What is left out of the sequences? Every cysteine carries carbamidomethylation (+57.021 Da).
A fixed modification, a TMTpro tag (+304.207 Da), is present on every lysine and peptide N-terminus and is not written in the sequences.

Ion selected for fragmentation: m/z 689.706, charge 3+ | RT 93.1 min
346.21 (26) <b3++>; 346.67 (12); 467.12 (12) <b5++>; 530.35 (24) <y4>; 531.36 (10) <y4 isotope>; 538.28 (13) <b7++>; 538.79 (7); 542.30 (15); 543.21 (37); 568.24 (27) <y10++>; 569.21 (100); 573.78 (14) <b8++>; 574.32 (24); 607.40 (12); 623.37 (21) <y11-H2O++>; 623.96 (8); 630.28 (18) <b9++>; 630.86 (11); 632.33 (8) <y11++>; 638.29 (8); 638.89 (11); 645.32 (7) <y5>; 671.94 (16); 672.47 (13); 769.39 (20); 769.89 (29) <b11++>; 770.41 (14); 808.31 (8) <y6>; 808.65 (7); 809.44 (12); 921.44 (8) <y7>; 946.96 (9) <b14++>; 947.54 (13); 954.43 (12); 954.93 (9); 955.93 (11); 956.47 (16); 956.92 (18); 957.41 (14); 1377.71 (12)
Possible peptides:
1) RDDLEAAALYDLLER - 99%
Calculated monoisotopic mass: 2066.0969 Da | Intensity explained: 35% | Cleavages seen: 9 of 14 | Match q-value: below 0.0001 | Organism: Streptomyces formicae | Residues the ladder does not order: R1-D3, L12-E14

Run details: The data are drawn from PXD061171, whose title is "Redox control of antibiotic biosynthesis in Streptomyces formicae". The biological material was derived from Streptomyces formicae. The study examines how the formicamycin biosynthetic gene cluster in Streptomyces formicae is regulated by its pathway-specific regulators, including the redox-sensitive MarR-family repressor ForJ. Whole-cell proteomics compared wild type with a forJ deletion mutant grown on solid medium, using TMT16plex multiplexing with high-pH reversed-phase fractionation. Biomass from SFM agar (5 days, cellophane) lysed in SDS, chloroform/methanol precipitation, trypsin digestion in SDC, TMT16plex labelling, pooled, high-pH reversed-phase fractionation, LC-MS/MS on Orbitrap Eclipse. Sample details: material: whole-cell biomass; medium: SFM agar; time: 5 days growth. Enzyme used for proteolysis: trypsin. MS instrument: Orbitrap Eclipse | fragmentation: CID. Fragment tolerance: 0.5 m/z.